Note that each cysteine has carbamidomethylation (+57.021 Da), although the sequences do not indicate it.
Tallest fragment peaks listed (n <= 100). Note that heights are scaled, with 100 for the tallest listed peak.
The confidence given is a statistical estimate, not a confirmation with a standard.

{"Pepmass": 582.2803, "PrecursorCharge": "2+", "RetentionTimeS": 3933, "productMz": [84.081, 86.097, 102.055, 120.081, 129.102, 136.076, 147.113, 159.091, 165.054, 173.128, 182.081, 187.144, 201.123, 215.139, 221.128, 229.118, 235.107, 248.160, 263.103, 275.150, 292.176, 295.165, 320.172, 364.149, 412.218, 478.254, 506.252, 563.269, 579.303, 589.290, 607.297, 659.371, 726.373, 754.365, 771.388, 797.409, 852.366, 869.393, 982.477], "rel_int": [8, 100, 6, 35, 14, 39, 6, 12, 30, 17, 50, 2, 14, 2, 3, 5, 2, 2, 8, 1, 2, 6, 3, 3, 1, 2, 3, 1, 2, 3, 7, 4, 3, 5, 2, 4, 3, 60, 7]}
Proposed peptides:
  RYWTFDLY	99%
PTMs: none; Elemental formula: C58H74N12O14; Precursor mass error: +1.1 ppm; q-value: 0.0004; Protein: Keratin-associated protein 8.2 (KAP 8.2, Q6R638); Precursor neutral mass: 1162.546 Da; Residues the ladder does not order: R1-Y2
Ion assignments: 86.097 immonium L/I | 120.081 immonium F | 136.076 immonium Y | 159.091 immonium W | 182.081 y_1 | 201.123 internal DL-CO | 229.118 internal DL | 235.107 internal FD-CO | 263.103 internal FD | 292.176 a_2 | 295.165 y_2 | 320.172 b_2 | 364.149 internal TFD | 478.254 a_3 | 506.252 b_3 | 579.303 a_4 | 589.290 b_4-H2O | 607.297 b_4 | 726.373 a_5 | 754.365 b_5 | 852.366 b_6-NH3 | 869.393 b_6 | 982.477 b_7

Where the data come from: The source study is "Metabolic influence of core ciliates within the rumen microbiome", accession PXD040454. This sample is of Capra hircus origin. Conditions of this sample: material: rumen fluid. Proteins were proteolysed with trypsin. The experiment used Q Exactive HF as its mass spectrometer.